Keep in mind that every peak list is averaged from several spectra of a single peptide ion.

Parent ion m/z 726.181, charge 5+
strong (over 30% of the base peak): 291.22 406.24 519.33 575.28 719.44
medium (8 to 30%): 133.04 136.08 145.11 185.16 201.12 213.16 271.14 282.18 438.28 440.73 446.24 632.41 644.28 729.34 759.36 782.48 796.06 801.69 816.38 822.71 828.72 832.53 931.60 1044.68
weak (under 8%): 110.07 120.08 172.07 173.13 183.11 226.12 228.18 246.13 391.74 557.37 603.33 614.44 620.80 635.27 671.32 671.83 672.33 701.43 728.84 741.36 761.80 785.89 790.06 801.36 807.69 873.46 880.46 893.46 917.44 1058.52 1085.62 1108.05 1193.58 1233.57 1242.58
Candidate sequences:
1) (+144.10)-ATEEPSGTGS(+79.97)DELIK(+144.10)SDQVNGVLVLSLLDK(+144.10), very likely
2) (+144.10)-ATEEPSGT(+79.97)GSDELIK(+144.10)SDQVNGVLVLSLLDK(+144.10), long shot
3) (+144.10)-ATEEPSGTGSDELIK(+144.10)S(+79.97)DQVNGVLVLSLLDK(+144.10), long shot
Positional isomers that this scan does not fully resolve.
Modified residues: an iTRAQ 4-plex tag on the N-terminus, phosphorylation on S10, an iTRAQ 4-plex tag on K15 and an iTRAQ 4-plex tag on K30
Chemical formula: C145[13C]9H261N37[15N]3O57P
Protein: Caveolae-associated protein 1 (Cavin1, O54724)
Species: Mus musculus
Order not shown by the fragments: A1-E3, G9-G21
Assigned peaks, assuming the first: 291.22: y1; 406.24: y2; 519.33: y3; 632.41: y4; 719.44: y5; 832.53: y6; 931.60: y7; 1044.68: y8; 446.24: b3; 575.28: b4; 672.33: b5; 759.36: b6; 816.38: b7; 917.44: b8; 1242.58: b21²⁺; 701.43: y5-H2O; 741.36: b6-H2O; 893.46: b15-H3PO4²⁺; 1058.52: b18-H3PO4²⁺; 1108.05: b19-H3PO4²⁺; 1193.58: b21-H3PO4²⁺; 1233.57: b21-H2O²⁺; 172.07: internal-NG; 173.13: internal-LS-CO; 183.11: internal-LS-H2O; 185.16: internal-VL-CO; 201.12: internal-LS; 213.16: internal-VL; 271.14: internal-VNG; 603.33: internal-K(+144.10)SDQ; 145.11: intact tag

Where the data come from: Organism(s): Mus musculus. Spectra were acquired by HCD fragmentation.